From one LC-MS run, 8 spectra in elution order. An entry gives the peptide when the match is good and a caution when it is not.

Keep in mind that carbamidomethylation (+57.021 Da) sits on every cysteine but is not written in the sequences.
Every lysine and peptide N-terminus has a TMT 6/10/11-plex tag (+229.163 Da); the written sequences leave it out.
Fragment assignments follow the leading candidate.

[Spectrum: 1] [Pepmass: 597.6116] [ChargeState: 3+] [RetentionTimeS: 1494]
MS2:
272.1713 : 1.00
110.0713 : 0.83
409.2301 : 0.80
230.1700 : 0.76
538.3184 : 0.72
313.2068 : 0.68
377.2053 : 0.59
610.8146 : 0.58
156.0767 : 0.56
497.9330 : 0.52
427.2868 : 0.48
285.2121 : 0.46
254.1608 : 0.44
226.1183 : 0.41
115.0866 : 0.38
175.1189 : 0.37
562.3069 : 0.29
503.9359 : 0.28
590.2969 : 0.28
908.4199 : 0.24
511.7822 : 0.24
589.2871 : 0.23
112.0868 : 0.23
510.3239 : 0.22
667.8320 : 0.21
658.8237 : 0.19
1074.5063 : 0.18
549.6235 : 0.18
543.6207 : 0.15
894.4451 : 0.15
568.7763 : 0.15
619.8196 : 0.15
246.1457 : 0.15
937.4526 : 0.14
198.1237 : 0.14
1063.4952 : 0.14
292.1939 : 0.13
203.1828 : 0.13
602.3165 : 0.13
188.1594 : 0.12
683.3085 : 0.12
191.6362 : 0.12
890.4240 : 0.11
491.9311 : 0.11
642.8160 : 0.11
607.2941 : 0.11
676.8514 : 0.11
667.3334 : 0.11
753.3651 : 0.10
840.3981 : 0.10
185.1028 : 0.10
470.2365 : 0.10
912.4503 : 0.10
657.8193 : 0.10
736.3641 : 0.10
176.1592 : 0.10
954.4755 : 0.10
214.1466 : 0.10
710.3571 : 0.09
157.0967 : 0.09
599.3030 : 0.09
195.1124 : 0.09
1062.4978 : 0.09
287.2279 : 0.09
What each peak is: 156.0767 y1 +H | 409.2301 y3 +PR | 377.2053 b1 +M(+15.99) | 602.3165 b3 +PQ | 607.2941 y5-98 | 658.8237 y12-98^2 | 538.3184 b3-64 | 912.4503 b7-18 | 599.3030 b9-18^2 | 642.8160 b10-98^2 | 110.0713 imm H | 112.0868 imm R-17 | 230.1700 intact tag
Possible sequences:
1) M(+15.99)PQPSSGRES(+79.97)PRH (85%)
Modified residues: oxidation on M1 and phosphorylation on S10
Source protein: NADH dehydrogenase [ubiquinone] flavoprotein 3, mitochondrial (NDUFV3, P56181)

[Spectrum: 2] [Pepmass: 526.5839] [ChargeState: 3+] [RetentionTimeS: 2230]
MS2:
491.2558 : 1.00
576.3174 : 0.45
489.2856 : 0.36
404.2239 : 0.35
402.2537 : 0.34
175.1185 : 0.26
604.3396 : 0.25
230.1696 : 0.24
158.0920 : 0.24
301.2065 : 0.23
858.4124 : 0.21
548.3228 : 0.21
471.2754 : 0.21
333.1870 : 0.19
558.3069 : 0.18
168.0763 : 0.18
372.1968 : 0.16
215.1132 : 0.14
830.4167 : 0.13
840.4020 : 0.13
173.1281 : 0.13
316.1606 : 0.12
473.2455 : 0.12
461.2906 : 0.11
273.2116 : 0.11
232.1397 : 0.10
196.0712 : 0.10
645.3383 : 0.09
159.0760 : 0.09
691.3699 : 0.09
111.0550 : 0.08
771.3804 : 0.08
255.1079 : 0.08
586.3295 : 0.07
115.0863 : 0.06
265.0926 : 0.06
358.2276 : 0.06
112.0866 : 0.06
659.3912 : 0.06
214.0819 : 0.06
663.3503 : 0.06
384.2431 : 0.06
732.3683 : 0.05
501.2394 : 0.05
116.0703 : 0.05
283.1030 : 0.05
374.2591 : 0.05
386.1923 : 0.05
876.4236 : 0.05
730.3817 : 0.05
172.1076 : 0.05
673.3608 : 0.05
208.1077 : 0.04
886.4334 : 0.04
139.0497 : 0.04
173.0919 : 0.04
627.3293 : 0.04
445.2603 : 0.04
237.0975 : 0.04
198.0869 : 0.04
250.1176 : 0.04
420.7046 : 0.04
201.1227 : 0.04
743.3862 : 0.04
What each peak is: 175.1185 y1 +R | 232.1397 y2 +G | 333.1870 y3 +T | 404.2239 y4 +A | 491.2558 y5 +S | 604.3396 y6 +L | 301.2065 b1 +A | 402.2537 b2 +T | 489.2856 b3 +S | 576.3174 b4 +S | 663.3503 b5 +S | 158.0920 y1-17 | 215.1132 y2-17 | 316.1606 y3-17 | 473.2455 y5-18 | 586.3295 y6-18 | 673.3608 y7-98 | 730.3817 y8-98 | 384.2431 b2-18 | 471.2754 b3-18 | 558.3069 b4-18 | 645.3383 b5-18 | 732.3683 b6-18 | 876.4236 b8-98 | 273.2116 a1 | 374.2591 a2 | 461.2906 a3 | 548.3228 a4 | 159.0760 internal-SA | 173.0919 internal-AT | 173.1281 internal-LS-28 | 201.1227 internal-LS | 112.0866 imm R-17 | 230.1696 intact tag
Possible sequences:
1) ATSSSSGS(+79.97)LSATGR (70%)
2) ATSSSS(+79.97)GSLSATGR (25%)
Localization is not certain.
Source protein: Lamin-B2 (LMNB2, Q03252)

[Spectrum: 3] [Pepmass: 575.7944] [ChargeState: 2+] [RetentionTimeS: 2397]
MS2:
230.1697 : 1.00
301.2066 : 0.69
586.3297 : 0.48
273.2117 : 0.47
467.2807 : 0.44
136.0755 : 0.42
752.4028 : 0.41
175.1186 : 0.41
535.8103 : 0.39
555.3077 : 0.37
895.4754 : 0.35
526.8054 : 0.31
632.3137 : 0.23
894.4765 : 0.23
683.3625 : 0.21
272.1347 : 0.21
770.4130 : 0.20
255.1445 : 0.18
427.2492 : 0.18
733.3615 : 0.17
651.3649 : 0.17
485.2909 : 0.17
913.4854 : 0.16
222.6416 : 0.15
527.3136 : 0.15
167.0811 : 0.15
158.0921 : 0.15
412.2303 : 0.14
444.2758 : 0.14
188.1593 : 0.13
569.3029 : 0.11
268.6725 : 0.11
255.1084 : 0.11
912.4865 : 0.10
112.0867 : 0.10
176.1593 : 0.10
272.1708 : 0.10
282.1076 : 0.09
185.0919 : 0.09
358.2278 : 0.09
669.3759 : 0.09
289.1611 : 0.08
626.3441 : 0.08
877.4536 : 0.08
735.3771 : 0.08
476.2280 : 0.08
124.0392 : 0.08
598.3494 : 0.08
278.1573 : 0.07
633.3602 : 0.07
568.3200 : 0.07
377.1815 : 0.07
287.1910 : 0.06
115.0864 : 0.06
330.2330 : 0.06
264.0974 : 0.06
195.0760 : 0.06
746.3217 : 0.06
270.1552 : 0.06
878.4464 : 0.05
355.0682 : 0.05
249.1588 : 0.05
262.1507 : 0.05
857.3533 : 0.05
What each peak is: 175.1186 y1 +R | 289.1611 y2 +N | 586.3297 y5 +PSI | 301.2066 b1 +A | 158.0921 y1-17 | 272.1347 y2-17 | 568.3200 y5-18 | 569.3029 y5-17 | 752.4028 y7-98 | 467.2807 b3-98 | 651.3649 b5-98 | 273.2117 a1 | 526.8054 precursor-98^2 | 112.0867 imm R-17 | 230.1697 intact tag
Possible sequences:
1) APS(+79.97)PSINR (98%)
Modified residues: phosphorylation on S3
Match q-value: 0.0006
Source protein: Rab5 GDP/GTP exchange factor (RABGEF1, Q9UJ41)

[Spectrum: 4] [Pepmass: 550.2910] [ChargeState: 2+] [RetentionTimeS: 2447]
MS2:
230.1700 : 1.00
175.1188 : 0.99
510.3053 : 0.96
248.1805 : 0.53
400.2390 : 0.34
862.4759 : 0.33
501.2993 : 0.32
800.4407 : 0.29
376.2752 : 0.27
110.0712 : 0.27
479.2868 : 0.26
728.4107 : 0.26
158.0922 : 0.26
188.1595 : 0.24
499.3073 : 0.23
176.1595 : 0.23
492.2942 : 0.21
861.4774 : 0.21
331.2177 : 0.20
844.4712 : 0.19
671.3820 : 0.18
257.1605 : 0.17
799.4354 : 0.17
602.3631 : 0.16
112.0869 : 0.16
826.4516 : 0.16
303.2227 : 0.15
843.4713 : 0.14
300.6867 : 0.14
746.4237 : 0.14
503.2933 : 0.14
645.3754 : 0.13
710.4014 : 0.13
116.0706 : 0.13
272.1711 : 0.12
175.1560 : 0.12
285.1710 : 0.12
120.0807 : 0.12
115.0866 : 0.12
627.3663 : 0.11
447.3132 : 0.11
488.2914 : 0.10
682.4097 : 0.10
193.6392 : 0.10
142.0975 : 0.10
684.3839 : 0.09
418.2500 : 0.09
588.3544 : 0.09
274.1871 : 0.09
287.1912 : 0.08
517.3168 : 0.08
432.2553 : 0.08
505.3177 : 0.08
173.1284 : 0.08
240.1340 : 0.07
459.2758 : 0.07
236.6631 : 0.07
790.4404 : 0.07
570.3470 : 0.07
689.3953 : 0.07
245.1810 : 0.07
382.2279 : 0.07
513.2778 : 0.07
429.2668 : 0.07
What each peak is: 175.1188 y1 +R | 274.1871 y2 +V | 432.2553 y4 +GT | 503.2933 y5 +A | 602.3631 y6 +V | 331.2177 b1 +T | 158.0922 y1-17 | 257.1605 y2-17 | 671.3820 y7-98 | 400.2390 b2-98 | 499.3073 b3-98 | 570.3470 b4-98 | 627.3663 b5-98 | 728.4107 b6-98 | 303.2227 a1 | 501.2993 precursor-98^2 | 112.0869 imm R-17 | 230.1700 intact tag
Possible sequences:
1) TS(+79.97)VAGTVR (95%)
Modified residues: phosphorylation on S2
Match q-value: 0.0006
Source protein: NAD-dependent protein deacetylase sirtuin-1 (SIRT1, Q96EB6)

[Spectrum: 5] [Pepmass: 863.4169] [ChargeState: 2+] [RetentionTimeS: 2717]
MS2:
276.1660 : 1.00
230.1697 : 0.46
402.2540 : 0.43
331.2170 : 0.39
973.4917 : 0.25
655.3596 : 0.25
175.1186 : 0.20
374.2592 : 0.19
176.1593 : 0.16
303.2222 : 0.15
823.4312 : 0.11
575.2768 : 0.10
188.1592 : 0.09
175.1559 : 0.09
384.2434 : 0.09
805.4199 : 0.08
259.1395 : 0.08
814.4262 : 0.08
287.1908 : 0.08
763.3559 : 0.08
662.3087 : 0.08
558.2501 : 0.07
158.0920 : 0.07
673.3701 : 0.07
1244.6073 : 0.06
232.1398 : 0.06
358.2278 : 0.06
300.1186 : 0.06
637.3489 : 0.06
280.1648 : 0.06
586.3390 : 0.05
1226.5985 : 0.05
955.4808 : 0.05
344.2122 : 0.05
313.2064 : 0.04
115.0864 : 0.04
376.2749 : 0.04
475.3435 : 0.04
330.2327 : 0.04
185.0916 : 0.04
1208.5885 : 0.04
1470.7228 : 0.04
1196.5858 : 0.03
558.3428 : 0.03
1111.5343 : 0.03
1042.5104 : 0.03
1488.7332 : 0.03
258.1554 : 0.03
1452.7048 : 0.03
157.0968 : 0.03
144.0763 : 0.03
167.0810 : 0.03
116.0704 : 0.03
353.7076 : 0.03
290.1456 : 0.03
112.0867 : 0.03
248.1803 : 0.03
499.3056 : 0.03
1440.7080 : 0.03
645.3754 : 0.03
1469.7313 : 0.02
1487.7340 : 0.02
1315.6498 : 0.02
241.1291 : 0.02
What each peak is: 175.1186 y1 +R | 276.1660 y2 +T | 575.2768 y5 +PSD | 662.3087 y6 +S | 763.3559 y7 +T | 973.4917 y9 +PL | 331.2170 b1 +T | 402.2540 b2 +A | 499.3056 b3 +P | 586.3390 b4 +S | 158.0920 y1-17 | 258.1554 y2-18 | 259.1395 y2-17 | 558.2501 y5-17 | 955.4808 y9-18 | 1042.5104 y10-98 | 1226.5985 y12-98 | 384.2434 b2-18 | 655.3596 b5-98 | 303.2222 a1 | 374.2592 a2 | 558.3428 a4 | 814.4262 precursor-98^2 | 157.0968 internal-PS-28 | 167.0810 internal-PS-18 | 185.0916 internal-PS | 300.1186 internal-PSD | 112.0867 imm R-17 | 230.1697 intact tag
Possible sequences:
1) TAPSS(+79.97)PLTSPSDTR (98%)
Modified residues: phosphorylation on S5
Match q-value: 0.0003
Source protein: Testis-expressed protein 2 (TEX2, Q8IWB9)

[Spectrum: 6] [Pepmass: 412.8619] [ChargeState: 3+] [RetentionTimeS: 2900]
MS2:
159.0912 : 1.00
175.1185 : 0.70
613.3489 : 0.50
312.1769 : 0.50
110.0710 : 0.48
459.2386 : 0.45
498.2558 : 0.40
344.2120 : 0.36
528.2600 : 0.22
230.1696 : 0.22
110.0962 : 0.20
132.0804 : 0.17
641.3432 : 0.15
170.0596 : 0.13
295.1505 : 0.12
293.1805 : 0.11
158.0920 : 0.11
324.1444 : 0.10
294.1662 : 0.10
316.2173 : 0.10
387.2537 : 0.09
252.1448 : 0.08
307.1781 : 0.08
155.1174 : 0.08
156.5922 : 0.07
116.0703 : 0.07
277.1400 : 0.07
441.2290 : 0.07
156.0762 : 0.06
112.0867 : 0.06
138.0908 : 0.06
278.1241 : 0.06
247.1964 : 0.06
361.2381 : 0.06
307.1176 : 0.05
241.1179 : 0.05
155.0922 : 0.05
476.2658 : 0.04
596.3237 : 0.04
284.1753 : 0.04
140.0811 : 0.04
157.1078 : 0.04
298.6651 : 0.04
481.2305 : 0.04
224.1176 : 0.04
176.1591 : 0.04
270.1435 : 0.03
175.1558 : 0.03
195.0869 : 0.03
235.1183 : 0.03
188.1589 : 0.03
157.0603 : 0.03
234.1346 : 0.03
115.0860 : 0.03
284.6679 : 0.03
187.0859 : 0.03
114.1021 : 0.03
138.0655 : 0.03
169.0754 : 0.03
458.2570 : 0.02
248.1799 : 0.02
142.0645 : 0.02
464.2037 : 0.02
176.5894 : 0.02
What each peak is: 175.1185 y1 +R | 312.1769 y2 +H | 156.5922 y2^2 | 498.2558 y3 +W | 344.2120 b1 +N | 459.2386 b2 +D | 157.1078 y1-18 | 158.0920 y1-17 | 294.1662 y2-18 | 295.1505 y2-17 | 481.2305 y3-17 | 241.1179 y3-17^2 | 441.2290 b2-18 | 528.2600 b3-98 | 641.3432 b4-98 | 316.2173 a1 | 324.1444 internal-WH | 110.0710 imm H | 112.0867 imm R-17 | 159.0912 imm W | 230.1696 intact tag
Possible sequences:
1) NDS(+79.97)LWHR (99%)
Modified residues: phosphorylation on S3
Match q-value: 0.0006
Source protein: Mitochondrial fission factor (MFF, Q9GZY8)

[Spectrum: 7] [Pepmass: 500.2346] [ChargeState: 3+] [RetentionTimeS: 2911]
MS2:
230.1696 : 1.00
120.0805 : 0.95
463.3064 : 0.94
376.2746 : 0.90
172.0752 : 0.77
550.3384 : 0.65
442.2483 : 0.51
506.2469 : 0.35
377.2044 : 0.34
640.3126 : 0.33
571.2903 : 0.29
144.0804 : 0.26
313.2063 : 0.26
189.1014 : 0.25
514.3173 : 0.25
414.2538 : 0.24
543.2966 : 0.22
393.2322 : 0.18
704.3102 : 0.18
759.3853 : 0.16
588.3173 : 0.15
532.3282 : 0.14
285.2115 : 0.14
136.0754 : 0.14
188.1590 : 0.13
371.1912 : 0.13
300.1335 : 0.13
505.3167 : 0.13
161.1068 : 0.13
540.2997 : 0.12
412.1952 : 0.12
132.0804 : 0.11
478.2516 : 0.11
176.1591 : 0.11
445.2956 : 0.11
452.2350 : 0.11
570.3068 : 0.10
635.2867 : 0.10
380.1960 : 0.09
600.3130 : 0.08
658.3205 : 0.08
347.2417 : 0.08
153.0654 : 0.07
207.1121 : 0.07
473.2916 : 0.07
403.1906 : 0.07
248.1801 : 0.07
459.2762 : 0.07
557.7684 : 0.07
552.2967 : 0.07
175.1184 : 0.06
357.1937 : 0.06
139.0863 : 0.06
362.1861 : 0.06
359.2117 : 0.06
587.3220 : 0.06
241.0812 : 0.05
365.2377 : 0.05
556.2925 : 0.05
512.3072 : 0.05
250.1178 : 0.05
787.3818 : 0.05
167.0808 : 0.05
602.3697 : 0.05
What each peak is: 376.2746 y1 +K | 463.3064 y2 +S | 550.3384 y3 +S | 377.2044 b1 +M(+15.99) | 506.2469 b2 +E | 635.2867 b3 +E | 445.2956 y2-18 | 532.3282 y3-18 | 442.2483 b2-64 | 571.2903 b3-64 | 704.3102 b4-98 | 478.2516 a2 | 120.0805 imm F | 230.1696 intact tag
Possible sequences:
1) M(+15.99)EES(+79.97)FSSK (95%)
Modified residues: oxidation on M1 and phosphorylation on S4
Source protein: Lamina-associated polypeptide 2, isoforms beta/gamma (TMPO, P42167)

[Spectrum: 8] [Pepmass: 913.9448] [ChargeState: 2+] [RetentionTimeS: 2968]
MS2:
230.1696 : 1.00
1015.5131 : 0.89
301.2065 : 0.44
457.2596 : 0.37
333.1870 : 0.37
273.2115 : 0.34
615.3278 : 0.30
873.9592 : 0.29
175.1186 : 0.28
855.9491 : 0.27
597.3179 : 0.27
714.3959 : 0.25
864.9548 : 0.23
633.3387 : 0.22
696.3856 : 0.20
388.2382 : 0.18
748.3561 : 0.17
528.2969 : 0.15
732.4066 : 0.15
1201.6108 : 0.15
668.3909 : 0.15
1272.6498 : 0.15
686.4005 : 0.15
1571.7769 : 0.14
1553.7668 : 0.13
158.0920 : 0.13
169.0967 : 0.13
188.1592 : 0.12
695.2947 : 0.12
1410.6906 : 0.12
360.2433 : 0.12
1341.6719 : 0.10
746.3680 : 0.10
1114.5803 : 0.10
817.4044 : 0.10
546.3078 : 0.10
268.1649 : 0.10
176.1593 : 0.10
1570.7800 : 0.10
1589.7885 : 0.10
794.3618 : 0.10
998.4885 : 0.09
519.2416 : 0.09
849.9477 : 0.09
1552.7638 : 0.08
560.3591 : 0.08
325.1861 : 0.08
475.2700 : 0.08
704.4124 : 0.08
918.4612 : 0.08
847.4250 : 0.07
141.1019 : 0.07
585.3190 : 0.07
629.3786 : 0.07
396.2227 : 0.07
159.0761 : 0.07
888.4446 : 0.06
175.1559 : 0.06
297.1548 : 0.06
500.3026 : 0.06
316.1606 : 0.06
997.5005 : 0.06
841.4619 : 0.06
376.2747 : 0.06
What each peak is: 175.1186 y1 +R | 333.1870 y3 +GT | 748.3561 y8 | 847.4250 y9 +V | 918.4612 y10 +A | 1015.5131 y11 +P | 1114.5803 y12 +V | 1201.6108 y13 +S | 1272.6498 y14 +A | 301.2065 b1 +A | 388.2382 b2 +S | 158.0920 y1-17 | 316.1606 y3-17 | 997.5005 y11-18 | 998.4885 y11-17 | 1341.6719 y15-98 | 457.2596 b3-98 | 528.2969 b4-98 | 615.3278 b5-98 | 695.2947 b5-18 | 714.3959 b6-98 | 794.3618 b6-18 | 273.2115 a1 | 360.2433 a2 | 864.9548 precursor-98^2 | 141.1019 internal-PA-28 | 159.0761 internal-AS | 169.0967 internal-PA | 268.1649 internal-VPA | 325.1861 internal-PAVG | 396.2227 internal-PAVGA | 230.1696 intact tag
Possible sequences:
1) ASS(+79.97)ASVPAVGASAEGTR (98%)
Modified residues: phosphorylation on S3
Source protein: Pantothenate kinase 2, mitochondrial (PANK2, Q9BZ23)

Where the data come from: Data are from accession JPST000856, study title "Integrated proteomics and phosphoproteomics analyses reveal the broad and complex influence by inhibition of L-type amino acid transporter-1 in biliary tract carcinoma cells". The biological source of the sample is Homo sapiens. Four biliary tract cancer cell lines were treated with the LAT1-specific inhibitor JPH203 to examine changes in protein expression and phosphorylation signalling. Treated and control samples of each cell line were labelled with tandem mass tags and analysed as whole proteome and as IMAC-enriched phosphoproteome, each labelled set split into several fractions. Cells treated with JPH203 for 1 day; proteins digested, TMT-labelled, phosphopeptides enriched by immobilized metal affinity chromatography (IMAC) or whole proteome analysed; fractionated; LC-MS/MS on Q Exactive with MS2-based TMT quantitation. Sample details: strain: KKU-100; material: biliary tract cancer cells; extract: IMAC phosphopeptide enrichment. Proteolysis: trypsin. Mass spectrometer used: Q Exactive.